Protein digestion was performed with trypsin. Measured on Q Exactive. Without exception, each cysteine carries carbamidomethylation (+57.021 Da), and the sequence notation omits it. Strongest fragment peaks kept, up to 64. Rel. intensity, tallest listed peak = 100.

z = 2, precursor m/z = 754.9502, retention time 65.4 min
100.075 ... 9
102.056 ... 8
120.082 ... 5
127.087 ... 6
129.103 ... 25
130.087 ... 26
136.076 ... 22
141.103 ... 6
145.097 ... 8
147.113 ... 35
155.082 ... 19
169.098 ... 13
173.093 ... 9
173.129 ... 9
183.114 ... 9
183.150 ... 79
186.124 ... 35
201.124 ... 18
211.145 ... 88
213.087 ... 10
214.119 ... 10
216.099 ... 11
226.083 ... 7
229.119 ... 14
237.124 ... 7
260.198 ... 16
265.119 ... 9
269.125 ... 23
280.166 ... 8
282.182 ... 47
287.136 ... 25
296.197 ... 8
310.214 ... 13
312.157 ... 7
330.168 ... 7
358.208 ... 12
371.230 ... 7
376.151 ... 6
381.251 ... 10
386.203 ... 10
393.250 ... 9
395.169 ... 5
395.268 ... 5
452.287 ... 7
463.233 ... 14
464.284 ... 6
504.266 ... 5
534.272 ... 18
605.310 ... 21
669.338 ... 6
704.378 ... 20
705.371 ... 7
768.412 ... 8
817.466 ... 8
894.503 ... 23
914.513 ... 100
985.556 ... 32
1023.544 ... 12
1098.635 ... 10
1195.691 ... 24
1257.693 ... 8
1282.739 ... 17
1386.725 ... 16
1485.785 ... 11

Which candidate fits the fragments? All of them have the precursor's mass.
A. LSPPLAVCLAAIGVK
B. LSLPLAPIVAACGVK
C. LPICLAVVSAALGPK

Option B, LSLPLAPIVAACGVK.

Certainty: 99%
Peak assignments: 129.103 [y1-H2O] | 130.087 [y1-NH3] | 147.113 [y1] | 173.129 [a2] | 183.114 [b2-H2O] | 201.124 [b2] | 282.182 [PLA internal] | 296.197 [b3-H2O] | 310.214 [PIV internal] | 381.251 [APIV internal] | 393.250 [b4-H2O] | 395.268 [LPLA internal] | 452.287 [PIVAA internal] | 463.233 [y4] | 534.272 [y5] | 605.310 [y6] | 704.378 [y7] | 817.466 [y8] | 914.513 [y9] | 985.556 [y10] | 1098.635 [y11] | 1195.691 [y12]
Apparently also in the isolation window: ATNVVETYVPIRDALIDEIK [z=3] - 173.093 [b2] | 260.198 [y2] | 287.136 [b3] | 386.203 [b4] | 504.266 [y4] | 1282.739 [y11]